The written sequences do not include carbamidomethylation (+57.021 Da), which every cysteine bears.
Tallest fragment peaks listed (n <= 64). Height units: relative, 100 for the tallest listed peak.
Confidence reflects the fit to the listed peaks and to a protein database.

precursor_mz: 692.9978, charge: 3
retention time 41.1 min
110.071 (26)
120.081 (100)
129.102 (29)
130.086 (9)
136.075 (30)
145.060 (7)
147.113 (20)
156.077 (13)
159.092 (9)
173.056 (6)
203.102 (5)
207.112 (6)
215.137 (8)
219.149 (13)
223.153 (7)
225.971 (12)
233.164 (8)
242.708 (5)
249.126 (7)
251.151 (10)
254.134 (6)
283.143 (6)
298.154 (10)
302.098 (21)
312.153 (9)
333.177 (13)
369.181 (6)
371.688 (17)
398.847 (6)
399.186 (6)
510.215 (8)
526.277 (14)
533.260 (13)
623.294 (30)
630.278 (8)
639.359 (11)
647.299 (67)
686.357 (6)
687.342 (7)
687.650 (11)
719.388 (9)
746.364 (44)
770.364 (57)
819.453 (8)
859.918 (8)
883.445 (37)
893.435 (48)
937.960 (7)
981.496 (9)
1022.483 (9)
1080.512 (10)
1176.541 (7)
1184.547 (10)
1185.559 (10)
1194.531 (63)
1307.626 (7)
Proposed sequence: M[Oxidation]PHQLFIN[Deamidated]GEFVNAEGEK
Conf.: high
Could also be: none in contention
PTMs: oxidation on M1 and deamidation on N8
Monoisotopic mass: 2075.9622 Da
Error: +4.5 ppm
Share of listed intensity explained: 71%
Backbone bonds with an ion: 11 of 17
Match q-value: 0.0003
Measured neutral mass: 2075.972 Da
Labelled peaks: 110.07 -> Imm-H, 120.08 -> Imm-F, 129.10 -> y1-H2O, 130.09 -> y1-NH3, 145.06 -> internal N[Deamidated]G-CO, 147.11 -> y1, 173.06 -> internal N[Deamidated]G, 302.10 -> internal N[Deamidated]GE, 312.15 -> b5(2+), 333.18 -> y3, 510.22 -> b4, 526.28 -> internal HQLF, 533.26 -> y5, 623.29 -> b5, 630.28 -> y6-NH3, 647.30 -> y6, 746.36 -> y7, 770.36 -> b6, 819.45 -> b7-CH4SO, 883.45 -> b7, 893.44 -> y8, 1022.48 -> y9, 1184.55 -> b10, 1185.56 -> b10 isotope, 1194.53 -> y11, 1307.63 -> y12

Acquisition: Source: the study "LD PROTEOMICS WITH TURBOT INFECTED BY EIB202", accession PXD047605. Taxon: Scophthalmus maximus. Recorded for this sample: material: liver lipid droplets; time: 48 hours post-injection; treatment: PBS injection (control). The proteins had been digested by trypsin. Instrument: Q Exactive HF (fragmentation by HCD).